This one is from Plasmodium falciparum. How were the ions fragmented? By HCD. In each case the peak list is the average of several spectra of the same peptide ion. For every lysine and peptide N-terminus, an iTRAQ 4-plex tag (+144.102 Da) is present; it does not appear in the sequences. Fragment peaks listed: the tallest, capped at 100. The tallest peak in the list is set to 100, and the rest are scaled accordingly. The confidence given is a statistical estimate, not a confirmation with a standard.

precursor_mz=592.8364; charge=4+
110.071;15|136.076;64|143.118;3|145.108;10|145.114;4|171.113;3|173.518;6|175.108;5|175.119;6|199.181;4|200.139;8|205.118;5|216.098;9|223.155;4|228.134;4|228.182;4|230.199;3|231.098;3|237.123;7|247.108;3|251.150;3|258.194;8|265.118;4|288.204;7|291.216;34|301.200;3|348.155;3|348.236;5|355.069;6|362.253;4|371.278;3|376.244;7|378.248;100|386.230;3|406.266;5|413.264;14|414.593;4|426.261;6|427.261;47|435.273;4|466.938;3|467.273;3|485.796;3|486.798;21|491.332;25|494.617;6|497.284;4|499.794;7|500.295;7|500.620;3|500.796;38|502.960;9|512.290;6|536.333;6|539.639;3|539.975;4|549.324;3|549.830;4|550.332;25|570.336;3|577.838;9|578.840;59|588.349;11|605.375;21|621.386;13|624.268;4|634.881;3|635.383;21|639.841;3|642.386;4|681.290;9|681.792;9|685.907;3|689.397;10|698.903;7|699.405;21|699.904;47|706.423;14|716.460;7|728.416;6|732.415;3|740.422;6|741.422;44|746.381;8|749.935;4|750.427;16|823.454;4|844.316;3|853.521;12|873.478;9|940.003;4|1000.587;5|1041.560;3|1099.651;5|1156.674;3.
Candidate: IKGEHFVGLETYTNISK, probability 0.99
Modifications: only the fixed ones; Chemical formula: C100[13C]9H174N25[15N]3O30; Explained intensity: 68%; Stretches of unproven order: K2-E4
Marked peaks:
* 110.071 = imm H
* 136.076 = imm Y
* 143.118 = int(GL-CO)
* 145.108 = tag ion
* 171.113 = int(GL)
* 200.139 = int(NI-CO)
* 216.098 = int(TN)
* 228.134 = int(NI)
* 230.199 = a1
* 231.098 = int(ET)
* 237.123 = int(TY-CO)
* 247.108 = int(TY-H2O)
* 258.194 = b1
* 265.118 = int(TY)
* 291.216 = y1
* 378.248 = y2
* 386.230 = b8(3+)
* 427.261 = b5(2+)
* 466.938 = b10(3+)
* 467.273 = b10(3+) isotope
* 491.332 = y3
* 500.620 = b11(3+)
* 500.796 = b6(2+)
* 550.332 = b7(2+)
* 578.840 = b8(2+)
* 605.375 = y4
* 635.383 = b9(2+)
* 689.397 = y5-NH3
* 699.904 = b10(2+)
* 706.423 = y5
* 716.460 = b4
* 741.422 = b11-H2O(2+)
* 750.427 = b11(2+)
* 823.454 = b12-NH3(2+)
* 853.521 = b5
* 873.478 = b13-H2O(2+)
* 1000.587 = b6
* 1099.651 = b7
* 1156.674 = b8